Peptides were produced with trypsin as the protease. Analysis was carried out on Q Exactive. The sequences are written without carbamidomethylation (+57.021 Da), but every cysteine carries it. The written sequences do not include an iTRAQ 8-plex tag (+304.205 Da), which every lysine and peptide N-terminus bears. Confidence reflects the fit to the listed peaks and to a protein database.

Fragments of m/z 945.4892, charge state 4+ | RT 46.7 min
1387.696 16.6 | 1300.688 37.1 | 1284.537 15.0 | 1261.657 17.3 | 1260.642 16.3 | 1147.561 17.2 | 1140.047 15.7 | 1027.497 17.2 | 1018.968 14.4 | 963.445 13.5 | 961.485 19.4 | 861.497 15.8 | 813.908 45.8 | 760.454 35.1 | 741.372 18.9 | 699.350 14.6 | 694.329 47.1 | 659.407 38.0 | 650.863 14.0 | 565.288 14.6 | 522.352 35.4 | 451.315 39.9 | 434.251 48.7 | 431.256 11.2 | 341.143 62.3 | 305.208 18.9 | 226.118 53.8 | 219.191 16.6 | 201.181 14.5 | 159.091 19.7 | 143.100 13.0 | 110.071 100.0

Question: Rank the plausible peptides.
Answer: EMEPLGWIHTQPNESPQLSPQDVTTHAK 99%

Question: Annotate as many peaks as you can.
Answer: 110.071 [immonium H], 159.091 [immonium W], 226.118 [int. QP], 305.208 [tag ion], 341.143 [int. PNE], 431.256 [y5^2], 434.251 [b1], 451.315 [y1], 522.352 [y2], 565.288 [b2], 650.863 [y9^2], 659.407 [y3], 694.329 [b3], 699.350 [b9^2], 760.454 [y4], 813.908 [b11^2], 861.497 [y5], 961.485 [b6], 1018.968 [b15-17^2], 1027.497 [b15^2], 1140.047 [b17^2], 1147.561 [b7], 1260.642 [b8], 1300.688 [y9]